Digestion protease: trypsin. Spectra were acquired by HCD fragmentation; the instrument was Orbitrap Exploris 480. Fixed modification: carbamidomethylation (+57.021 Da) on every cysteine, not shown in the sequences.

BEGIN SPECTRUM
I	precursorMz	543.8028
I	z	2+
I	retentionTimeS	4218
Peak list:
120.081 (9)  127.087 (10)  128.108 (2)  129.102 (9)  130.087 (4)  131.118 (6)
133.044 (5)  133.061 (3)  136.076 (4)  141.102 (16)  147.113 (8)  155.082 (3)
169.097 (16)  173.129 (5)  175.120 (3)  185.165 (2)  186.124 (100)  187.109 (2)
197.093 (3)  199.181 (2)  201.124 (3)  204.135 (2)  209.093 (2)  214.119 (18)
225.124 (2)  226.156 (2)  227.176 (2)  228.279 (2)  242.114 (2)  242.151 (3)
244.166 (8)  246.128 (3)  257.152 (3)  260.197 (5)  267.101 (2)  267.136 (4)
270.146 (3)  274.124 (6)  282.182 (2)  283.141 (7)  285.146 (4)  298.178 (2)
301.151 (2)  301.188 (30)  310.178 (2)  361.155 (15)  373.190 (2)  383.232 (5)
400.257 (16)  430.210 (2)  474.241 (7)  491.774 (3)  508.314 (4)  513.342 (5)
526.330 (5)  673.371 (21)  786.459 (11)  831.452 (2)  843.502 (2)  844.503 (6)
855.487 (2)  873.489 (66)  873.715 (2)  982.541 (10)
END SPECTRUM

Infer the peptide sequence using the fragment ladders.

The 2+ precursor ion, m/z 543.8028, has neutral mass 1085.591 Da.

From a start of water plus a proton (19.018), the y ions read from the C-terminal end:
y1 147.113: +128.095 = K
y2 244.166: +97.053 = P
y3 301.188: +57.022 = G
y4 400.257: +99.069 = V
y5 513.342: +113.085 = L/I
y6 673.371: +160.029 = C(+57.02)
y7 786.459: +113.088 = L/I
y8 873.489: +87.030 = S
Final y -> MH+: 213.11 = a mass that would fit G + R, or N + V

b-ion series, N-terminus onward, starting at 1.007 (a proton):
b2 214.119: +213.112 = a mass that would fit G + R, or N + V
b3 301.151: +87.032 = S

Putting the steps together: <gap 213.112>SLCLVGPK. This is not a full sequence. I and L are not distinguished.

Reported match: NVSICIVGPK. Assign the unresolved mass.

213.112 Da is NV, whose residues add up to 213.111.
The peptide's calculated mass is 1085.590 Da.

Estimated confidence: 99%
Annotation:
ion	m/z
internal GP-CO	127.09
y1-H2O	129.10
y1-NH3	130.09
immonium C(cam)	133.04
y1	147.11
internal GP	155.08
internal VS-H2O	169.10
internal SI-CO	173.13
a2	186.12
internal VS	187.11
b2-NH3	197.09
internal SI	201.12
b2	214.12
y2-H2O	226.16
y2	244.17
internal IC-CO	246.13
internal IC	274.12
b3-H2O	283.14
b3	301.15
y3	301.19
internal SIC	361.16
internal CIV	373.19
y4-NH3	383.23
y4	400.26
internal CIVG	430.21
internal SICI	474.24
y5	513.34
y6	673.37
y7	786.46
y8	873.49